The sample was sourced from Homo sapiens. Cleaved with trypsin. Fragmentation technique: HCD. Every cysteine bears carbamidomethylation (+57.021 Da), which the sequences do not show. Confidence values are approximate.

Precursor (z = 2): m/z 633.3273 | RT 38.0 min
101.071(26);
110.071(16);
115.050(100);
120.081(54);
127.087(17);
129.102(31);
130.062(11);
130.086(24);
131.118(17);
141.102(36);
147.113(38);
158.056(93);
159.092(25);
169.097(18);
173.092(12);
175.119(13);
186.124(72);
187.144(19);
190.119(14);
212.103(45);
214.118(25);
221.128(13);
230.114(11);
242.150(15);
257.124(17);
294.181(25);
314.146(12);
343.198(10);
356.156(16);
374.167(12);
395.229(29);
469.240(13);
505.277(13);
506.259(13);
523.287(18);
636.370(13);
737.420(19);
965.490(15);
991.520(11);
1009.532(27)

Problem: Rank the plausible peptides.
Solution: (carb)-NVGSQTLQTFK
Assignment confidence: 0.99

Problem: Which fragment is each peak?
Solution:
- b(1), 158.056
- immonium F, 120.081
- internal QT-H2O, 212.103
- y(1), 147.113
- y(1)-H2O, 129.102
- y(3), 395.229
- y(9), 1009.532
- immonium Q, 101.071
- y(2), 294.181
- y(1)-NH3, 130.086
- y(6), 737.420
- y(4), 523.287
- b(2), 257.124
- internal LQ, 242.150
- y(4)-H2O, 505.277
- y(5), 636.370
- y(4)-NH3, 506.259
- b(3), 314.146
- internal GSQT, 374.167
- a(1), 130.062
- internal QT, 230.114
- y(9)-H2O, 991.520
- internal QTL, 343.198

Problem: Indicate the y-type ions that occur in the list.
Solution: y1, y2, y3, y4, y5, y6 and y9.

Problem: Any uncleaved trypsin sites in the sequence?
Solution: None were missed.